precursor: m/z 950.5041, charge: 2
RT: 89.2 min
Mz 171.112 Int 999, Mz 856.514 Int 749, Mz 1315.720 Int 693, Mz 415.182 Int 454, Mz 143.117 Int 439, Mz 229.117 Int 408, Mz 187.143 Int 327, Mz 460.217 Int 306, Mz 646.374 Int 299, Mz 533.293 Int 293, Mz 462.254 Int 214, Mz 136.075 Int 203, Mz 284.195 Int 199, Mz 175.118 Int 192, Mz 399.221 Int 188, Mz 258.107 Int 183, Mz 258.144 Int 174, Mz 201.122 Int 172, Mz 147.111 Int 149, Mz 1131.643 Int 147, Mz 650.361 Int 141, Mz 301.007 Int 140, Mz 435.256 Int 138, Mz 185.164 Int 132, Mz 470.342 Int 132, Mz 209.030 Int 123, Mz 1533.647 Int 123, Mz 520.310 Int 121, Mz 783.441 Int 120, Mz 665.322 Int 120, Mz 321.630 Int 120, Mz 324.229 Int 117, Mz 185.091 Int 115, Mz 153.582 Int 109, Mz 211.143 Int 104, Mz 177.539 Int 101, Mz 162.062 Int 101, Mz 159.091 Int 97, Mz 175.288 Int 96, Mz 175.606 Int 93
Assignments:
mz,ion
147.111,y(1)
462.254,y(4)
533.293,y(5)
646.374,y(6)
856.514,y(8)
1131.643,y(10)
1315.720,y(12)
171.112,b(2)
284.195,b(3)
399.221,b(4)
258.144,y(2)-H2O
143.117,a(2)
185.091,int PS
201.122,int LD-CO
211.143,int PI
229.117,int LD
324.229,int PIL
415.182,int LDAD
460.217,int PSFQ
Possible peptides: {"AVLDADPSFQPILASVEK": "confident"}
Molecular formula: C86H138N20O28
Theoretical neutral mass: 1898.9989 Da
Precursor error: -2.8 ppm
Share of listed intensity explained: 68%
Backbone bonds with an ion: 10 of 17
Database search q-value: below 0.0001
Species: Nitrospira moscoviensis
Order taken from the database: A1-V2, A5-D6, P7-S8, F9-Q10, P11-I12, S15-E17

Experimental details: The sample derives from Nitrospira moscoviensis. Recorded for this sample: run type: fraction series; strain: M-1; genome: NZ_CP011801.1; material: cells; medium: NOB mineral salts medium with nitrite; setting: membrane bioreactor, steady state; extract: soluble protein fraction, high pH reversed-phase fractionated; fraction: high pH fraction 8. The peptides result from digestion with trypsin. For these measurements the instrument was Q Exactive.